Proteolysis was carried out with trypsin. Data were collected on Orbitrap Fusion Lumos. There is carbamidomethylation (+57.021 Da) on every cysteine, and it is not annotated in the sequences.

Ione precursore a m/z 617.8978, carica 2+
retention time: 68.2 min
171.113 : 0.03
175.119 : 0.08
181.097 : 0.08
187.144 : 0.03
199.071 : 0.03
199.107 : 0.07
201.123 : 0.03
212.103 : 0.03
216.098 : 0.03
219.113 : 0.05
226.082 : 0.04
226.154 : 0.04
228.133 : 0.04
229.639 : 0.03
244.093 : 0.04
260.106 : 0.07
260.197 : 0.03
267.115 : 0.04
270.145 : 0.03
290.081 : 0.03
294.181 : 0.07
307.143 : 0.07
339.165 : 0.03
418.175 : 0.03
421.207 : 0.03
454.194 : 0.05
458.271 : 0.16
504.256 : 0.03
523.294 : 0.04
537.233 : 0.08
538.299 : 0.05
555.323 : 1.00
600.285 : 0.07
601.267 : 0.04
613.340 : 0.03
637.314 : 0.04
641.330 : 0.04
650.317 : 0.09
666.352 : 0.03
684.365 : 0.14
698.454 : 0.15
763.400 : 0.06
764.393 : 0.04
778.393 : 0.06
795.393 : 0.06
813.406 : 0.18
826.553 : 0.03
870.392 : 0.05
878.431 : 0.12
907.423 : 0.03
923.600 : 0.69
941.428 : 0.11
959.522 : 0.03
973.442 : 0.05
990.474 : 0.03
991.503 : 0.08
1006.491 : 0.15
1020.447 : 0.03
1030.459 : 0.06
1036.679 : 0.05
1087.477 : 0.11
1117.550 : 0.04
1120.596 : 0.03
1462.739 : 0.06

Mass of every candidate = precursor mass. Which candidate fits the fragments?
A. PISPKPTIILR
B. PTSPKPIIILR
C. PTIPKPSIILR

C, namely PTIPKPSIILR. A count of matched b and y ions gives 1 for A, 3 for B and 6 for C.

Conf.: high
Matched peaks: 171.113 = a2+, 175.119 = y1+, 181.097 = b2-H2O+, 199.107 = b2+, 294.181 = b3-H2O+, 698.454 = y6+, 826.553 = y7+, 923.600 = y8+, 1036.679 = y9+